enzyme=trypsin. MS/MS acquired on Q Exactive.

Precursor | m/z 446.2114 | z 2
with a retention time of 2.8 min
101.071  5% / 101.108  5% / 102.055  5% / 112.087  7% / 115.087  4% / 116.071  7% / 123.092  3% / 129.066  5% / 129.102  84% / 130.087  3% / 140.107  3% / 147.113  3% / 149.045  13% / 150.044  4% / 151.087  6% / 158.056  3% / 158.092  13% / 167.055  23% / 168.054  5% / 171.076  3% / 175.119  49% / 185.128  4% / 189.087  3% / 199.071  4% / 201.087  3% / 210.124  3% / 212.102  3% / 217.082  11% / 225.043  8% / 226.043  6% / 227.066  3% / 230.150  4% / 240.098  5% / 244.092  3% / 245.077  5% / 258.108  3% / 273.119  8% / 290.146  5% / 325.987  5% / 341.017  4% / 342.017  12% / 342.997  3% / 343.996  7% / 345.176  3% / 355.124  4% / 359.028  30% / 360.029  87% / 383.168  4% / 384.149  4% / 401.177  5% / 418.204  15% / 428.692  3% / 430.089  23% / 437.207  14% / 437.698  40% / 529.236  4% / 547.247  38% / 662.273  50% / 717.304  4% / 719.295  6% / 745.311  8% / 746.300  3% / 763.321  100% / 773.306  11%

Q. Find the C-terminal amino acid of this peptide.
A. Arginine, written R.

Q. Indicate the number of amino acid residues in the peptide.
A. Residue count: 7.

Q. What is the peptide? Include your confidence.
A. KTDEQDR, probability 0.99

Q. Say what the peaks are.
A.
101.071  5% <Q immonium> / 101.108  5% <a(1)> / 102.055  5% <E immonium> / 112.087  7% <R-NH3 immonium> / 115.087  4% <unknown> / 116.071  7% <unknown> / 123.092  3% <unknown> / 129.066  5% <unknown> / 129.102  84% <unknown> / 130.087  3% <unknown> / 140.107  3% <unknown> / 147.113  3% <unknown> / 149.045  13% <unknown> / 150.044  4% <unknown> / 151.087  6% <unknown> / 158.056  3% <unknown> / 158.092  13% <y(1)-NH3> / 167.055  23% <unknown> / 168.054  5% <unknown> / 171.076  3% <unknown> / 175.119  49% <y(1)> / 185.128  4% <unknown> / 189.087  3% <internal TD-CO> / 199.071  4% <internal TD-H2O> / 201.087  3% <unknown> / 210.124  3% <unknown> / 212.102  3% <unknown> / 217.082  11% <internal TD> / 225.043  8% <unknown> / 226.043  6% <unknown> / 227.066  3% <internal DE-H2O> / 230.150  4% <b(2)> / 240.098  5% <internal EQ-H2O> / 244.092  3% <internal QD> / 245.077  5% <internal DE> / 258.108  3% <internal EQ> / 273.119  8% <y(2)-NH3> / 290.146  5% <y(2)> / 325.987  5% <unknown> / 341.017  4% <unknown> / 342.017  12% <unknown> / 342.997  3% <unknown> / 343.996  7% <unknown> / 345.176  3% <b(3)> / 355.124  4% <unknown> / 359.028  30% <unknown> / 360.029  87% <unknown> / 383.168  4% <unknown> / 384.149  4% <unknown> / 401.177  5% <y(3)-NH3> / 418.204  15% <y(3)> / 428.692  3% <unknown> / 430.089  23% <unknown> / 437.207  14% <precursor-H2O^2> / 437.698  40% <precursor-NH3^2> / 529.236  4% <y(4)-H2O> / 547.247  38% <y(4)> / 662.273  50% <y(5)> / 717.304  4% <b(6)> / 719.295  6% <unknown> / 745.311  8% <y(6)-H2O> / 746.300  3% <y(6)-NH3> / 763.321  100% <y(6)> / 773.306  11% <unknown>

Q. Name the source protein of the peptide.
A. Uncharacterized protein (Bma-clik-1, A0A7I4NMH9), residues 229 to 235.